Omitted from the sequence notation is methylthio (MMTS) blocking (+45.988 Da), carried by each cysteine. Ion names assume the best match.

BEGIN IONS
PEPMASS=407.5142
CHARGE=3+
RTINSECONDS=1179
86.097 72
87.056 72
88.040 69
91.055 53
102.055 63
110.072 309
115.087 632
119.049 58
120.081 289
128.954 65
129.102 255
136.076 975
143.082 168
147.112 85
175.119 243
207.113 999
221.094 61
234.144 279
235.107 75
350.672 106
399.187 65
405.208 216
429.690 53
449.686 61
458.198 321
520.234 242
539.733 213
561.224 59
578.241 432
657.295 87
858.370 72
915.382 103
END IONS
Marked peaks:
| m/z | ion |
|---|---|
| 175.119 | y1 +R |
| 405.208 | y3 +TE |
| 520.234 | y4 +D |
| 657.295 | y5 +H |
| 858.370 | y7 +SN |
| 429.690 | y7 2+ |
| 915.382 | y8 +G |
| 458.198 | y8 2+ |
| 539.733 | y9 2+ +Y |
| 143.082 | b2 +AA |
| 449.686 | y8-NH3 2+ |
| 115.087 | a2 |
| 207.113 | AY-CO internal |
| 221.094 | YG internal |
| 235.107 | AY internal |
| 87.056 | immonium N |
| 88.040 | immonium D |
| 102.055 | immonium E |
| 110.072 | immonium H |
| 136.076 | immonium Y |
Matches:
* AAYGSNHDTER [99%]
Formula: C49H73N17O20; Calculated mass: 1219.5218 Da; Precursor error: -0.8 ppm; Intensity explained: 73%; Cleavages seen: 7 of 10; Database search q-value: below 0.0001; Organism: Saccharomyces cerevisiae; Residues the ladder does not order: S5-N6, T9-E10

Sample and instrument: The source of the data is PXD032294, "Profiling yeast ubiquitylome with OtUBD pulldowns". Organism: Saccharomyces cerevisiae. Sample details: material: whole cell lysate, affinity pulldown eluate; medium: YPD; time: mid-exponential phase. enzyme=trypsin. The mass spectrometer was Q Exactive.